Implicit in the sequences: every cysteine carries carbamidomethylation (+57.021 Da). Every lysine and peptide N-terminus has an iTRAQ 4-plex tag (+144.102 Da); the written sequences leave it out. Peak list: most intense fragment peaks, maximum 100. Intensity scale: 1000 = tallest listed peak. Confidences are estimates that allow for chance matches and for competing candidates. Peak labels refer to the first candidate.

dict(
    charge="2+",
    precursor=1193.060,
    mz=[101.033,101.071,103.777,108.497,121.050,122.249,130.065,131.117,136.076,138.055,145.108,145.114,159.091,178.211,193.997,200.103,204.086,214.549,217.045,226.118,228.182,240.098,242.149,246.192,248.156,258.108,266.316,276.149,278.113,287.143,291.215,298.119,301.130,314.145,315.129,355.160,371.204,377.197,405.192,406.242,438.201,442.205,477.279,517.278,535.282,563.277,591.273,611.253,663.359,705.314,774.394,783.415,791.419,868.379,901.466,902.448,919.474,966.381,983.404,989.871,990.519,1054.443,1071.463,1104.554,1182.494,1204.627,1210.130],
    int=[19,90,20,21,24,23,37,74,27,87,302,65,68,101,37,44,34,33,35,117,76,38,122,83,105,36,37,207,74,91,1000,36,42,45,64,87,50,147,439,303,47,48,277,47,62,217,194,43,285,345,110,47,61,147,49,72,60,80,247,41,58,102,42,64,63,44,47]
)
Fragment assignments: y1 +K at 291.215, y2 +D at 406.242, y3 +A at 477.279, y4 +W at 663.359, y5 +Q at 791.419, y6 +Q at 919.474, y7 +A at 990.519, y8 +N at 1104.554, b1 +M at 276.149, b2 +E at 405.192, b3 +W at 591.273, b4 +N at 705.314, b5 +Y at 868.379, b6 +D at 983.404, b7 +A at 1054.443, b8 +Q at 1182.494, y5-NH3 at 774.394, y6-H2O at 901.466, y6-NH3 at 902.448, b6-NH3 at 966.381, a1 at 248.156, a2 at 377.197, a3 at 563.277, int AQ at 200.103, int NY at 278.113, int WN at 301.130, int NAQ at 314.145, int DAQ at 315.129, int NAQQ at 442.205, imm Q at 101.071, imm Y at 136.076, imm W at 159.091, whole tag at 145.108
Plausible peptides:
1. MEWNYDAQVNAQQWADK, near certain, 99%
Molecular formula: C100[13C]6H153N27[15N]2O32S
Backbone bonds with an ion: 16 of 16
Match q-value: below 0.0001
Organism: Mus musculus
Measured neutral mass: 2384.105 Da

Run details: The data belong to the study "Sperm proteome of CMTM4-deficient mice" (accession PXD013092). Species of origin: Mus musculus. Conditions of this sample: material: sperm; itraq mix: Cmtm4 knockout and wild type. Digested with trypsin. The measurements were made on Q Exactive.